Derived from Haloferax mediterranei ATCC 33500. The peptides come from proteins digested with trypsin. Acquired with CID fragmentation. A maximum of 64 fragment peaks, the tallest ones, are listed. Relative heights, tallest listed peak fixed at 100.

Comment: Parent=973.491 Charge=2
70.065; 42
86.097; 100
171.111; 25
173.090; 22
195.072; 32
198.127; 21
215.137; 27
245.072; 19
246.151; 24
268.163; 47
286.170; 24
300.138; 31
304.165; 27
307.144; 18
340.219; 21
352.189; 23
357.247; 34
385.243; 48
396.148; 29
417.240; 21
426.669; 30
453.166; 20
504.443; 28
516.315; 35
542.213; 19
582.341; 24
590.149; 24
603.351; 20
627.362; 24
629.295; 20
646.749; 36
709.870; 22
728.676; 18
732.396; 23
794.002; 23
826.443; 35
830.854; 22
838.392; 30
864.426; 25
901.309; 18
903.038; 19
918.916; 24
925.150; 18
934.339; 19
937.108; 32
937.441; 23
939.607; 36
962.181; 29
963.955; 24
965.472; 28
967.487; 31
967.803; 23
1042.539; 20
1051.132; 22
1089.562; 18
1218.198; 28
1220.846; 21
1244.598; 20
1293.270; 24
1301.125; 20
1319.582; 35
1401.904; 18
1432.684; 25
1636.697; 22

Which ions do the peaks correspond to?
* 304.165 = y2+ +ER
* 417.240 = y3+ +L
* 516.315 = y4+ +V
* 603.351 = y5+ +S
* 732.396 = y6+ +E
* 1089.562 = y9+ +DEL
* 1319.582 = y11+ +DD
* 1432.684 = y12+ +I
* 215.137 = b2+ +LT
* 385.243 = b4+ +AV
* 627.362 = b6+ +EI
* 268.163 = b3-H2O+
* 86.097 = L/I immonium

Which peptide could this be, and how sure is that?
LTAVEIDDDELESVLER
Posterior probability: 0.99

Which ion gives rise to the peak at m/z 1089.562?
Ion y9+ is the peak at m/z 1089.562: the last 9 residues (DELESVLER), charge 1+.